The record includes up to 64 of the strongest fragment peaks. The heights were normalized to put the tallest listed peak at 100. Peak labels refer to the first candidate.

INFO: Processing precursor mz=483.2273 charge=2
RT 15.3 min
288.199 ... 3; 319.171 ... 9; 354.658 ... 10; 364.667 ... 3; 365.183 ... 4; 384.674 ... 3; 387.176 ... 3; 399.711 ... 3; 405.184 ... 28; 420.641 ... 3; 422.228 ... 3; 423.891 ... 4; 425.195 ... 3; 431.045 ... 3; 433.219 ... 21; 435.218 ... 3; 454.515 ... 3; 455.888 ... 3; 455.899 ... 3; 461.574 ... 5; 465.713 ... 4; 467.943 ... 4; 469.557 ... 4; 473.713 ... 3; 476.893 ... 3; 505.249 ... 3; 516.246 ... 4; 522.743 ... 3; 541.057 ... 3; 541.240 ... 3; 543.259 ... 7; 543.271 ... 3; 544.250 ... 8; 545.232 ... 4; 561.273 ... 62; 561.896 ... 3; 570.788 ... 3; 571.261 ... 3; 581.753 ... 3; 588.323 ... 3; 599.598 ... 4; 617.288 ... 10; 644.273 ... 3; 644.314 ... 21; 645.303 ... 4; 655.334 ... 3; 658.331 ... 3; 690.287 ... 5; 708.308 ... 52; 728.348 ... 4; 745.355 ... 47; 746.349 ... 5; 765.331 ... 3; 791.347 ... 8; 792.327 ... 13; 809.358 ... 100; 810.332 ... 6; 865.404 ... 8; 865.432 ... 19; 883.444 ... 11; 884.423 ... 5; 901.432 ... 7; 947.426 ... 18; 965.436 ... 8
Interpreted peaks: y3 +SGR (319.171), y4 +N (433.219), y5 +Q (561.273), y6 +M[Oxidation] (708.308), y6++ (354.658), y7 +T (809.358), b4 (405.184), b8 (791.347), y5-H2O (543.259), y5-NH3 (544.250), y6-CH4SO (644.314), y6-H2O (690.287), y7-CH4SO (745.355), y7-NH3 (792.327), b4-H2O (387.176)
Best hit: GVTM[Oxidation]QNSGR
Chance of being right: 99%
Competing matches: none
Bonds covered: 6 of 8 | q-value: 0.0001 | From protein: Uncharacterized protein (D1632_12555, A0A3M7L8V1) | Neutral mass: 964.440 Da

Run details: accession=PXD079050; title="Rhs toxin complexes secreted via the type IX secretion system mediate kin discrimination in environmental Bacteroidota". Material from Chryseobacterium nematophagum was analysed. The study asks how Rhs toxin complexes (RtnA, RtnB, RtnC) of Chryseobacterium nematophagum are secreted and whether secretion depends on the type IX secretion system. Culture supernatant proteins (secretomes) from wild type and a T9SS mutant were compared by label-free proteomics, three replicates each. Experimental condition: material: culture supernatant (secreted proteins); genotype: wild type; time: overnight culture; extract: TCA precipitation. Digestion: trypsin. Acquisition was done on timsTOF HT.